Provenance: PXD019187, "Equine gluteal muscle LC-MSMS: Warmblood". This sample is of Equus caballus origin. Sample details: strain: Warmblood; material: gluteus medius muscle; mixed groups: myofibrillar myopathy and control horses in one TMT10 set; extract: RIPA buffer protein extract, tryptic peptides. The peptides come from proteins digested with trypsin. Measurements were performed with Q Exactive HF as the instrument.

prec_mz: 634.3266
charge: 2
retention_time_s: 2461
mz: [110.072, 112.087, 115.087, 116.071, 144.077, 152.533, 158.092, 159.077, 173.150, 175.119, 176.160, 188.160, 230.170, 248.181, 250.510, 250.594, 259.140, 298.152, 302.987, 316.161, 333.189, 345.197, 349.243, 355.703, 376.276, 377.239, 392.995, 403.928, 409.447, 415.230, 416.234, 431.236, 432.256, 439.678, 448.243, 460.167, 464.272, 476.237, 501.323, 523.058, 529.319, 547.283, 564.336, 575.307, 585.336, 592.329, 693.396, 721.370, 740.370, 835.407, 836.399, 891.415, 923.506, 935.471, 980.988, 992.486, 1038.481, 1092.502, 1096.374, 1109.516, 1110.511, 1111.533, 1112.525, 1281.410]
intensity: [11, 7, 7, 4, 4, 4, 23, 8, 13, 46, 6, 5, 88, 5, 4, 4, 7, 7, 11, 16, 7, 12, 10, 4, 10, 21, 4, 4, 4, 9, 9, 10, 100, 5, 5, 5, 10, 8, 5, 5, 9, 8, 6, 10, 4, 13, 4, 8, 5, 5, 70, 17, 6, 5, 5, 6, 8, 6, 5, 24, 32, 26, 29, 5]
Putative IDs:
  (tmt)-FSQEDVGTR [99%]
Calculated monoisotopic mass: 1266.6407 Da
Precursor mass error: -1.6 ppm
Protein: Obscurin (OBSCN, A0A9L0SKN7)
Position in protein: 841-849
Precursor neutral mass: 1266.639 Da
Order not fixed by the main ion series: none
Peak annotations:
  175.119 y1
  333.189 y3
  432.256 y4
  547.283 y5
  891.415 y8
  377.239 b1
  464.272 b2
  592.329 b3
  721.370 b4
  836.399 b5
  935.471 b6
  992.486 b7
  158.092 y1-NH3
  259.140 y2-NH3
  316.161 y3-NH3
  415.230 y4-NH3
  575.307 b3-NH3
  349.243 a1
  564.336 a3
  159.077 internal GT
  460.167 internal SQED
  112.087 immonium R-NH3
  230.170 intact tag